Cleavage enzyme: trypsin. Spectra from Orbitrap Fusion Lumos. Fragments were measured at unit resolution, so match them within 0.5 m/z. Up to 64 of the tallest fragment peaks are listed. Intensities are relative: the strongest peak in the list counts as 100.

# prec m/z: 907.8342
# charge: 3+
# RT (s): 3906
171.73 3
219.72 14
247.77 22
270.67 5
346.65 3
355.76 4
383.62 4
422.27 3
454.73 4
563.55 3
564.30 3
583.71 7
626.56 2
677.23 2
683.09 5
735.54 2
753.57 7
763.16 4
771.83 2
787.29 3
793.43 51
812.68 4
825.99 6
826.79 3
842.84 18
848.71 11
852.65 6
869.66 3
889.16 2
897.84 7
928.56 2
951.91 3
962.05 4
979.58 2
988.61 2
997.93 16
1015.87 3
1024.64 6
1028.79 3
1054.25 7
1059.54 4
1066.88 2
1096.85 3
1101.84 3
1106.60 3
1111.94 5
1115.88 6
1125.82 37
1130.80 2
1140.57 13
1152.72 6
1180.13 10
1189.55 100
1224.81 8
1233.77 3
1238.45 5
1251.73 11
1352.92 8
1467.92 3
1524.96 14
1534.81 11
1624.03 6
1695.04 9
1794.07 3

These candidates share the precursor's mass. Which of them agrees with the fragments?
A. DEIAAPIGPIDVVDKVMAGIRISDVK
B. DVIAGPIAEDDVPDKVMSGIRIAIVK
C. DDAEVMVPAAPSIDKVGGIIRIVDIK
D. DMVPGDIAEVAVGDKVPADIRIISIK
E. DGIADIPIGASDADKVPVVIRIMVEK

DMVPGDIAEVAVGDKVPADIRIISIK, labeled D.

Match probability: 98%
Peak identities: 563.55 [y10++], 763.16 [y14++], 812.68 [y15++], 897.84 [y17++], 928.56 [b9], 962.05 [y18++], 997.93 [y19++], 1028.79 [y9], 1054.25 [y20++], 1111.94 [y21++], 1125.82 [y10], 1140.57 [y22++], 1224.81 [y11], 1238.45 [y24++], 1352.92 [y12], 1467.92 [y13], 1524.96 [y14], 1624.03 [y15], 1695.04 [y16], 1794.07 [y17]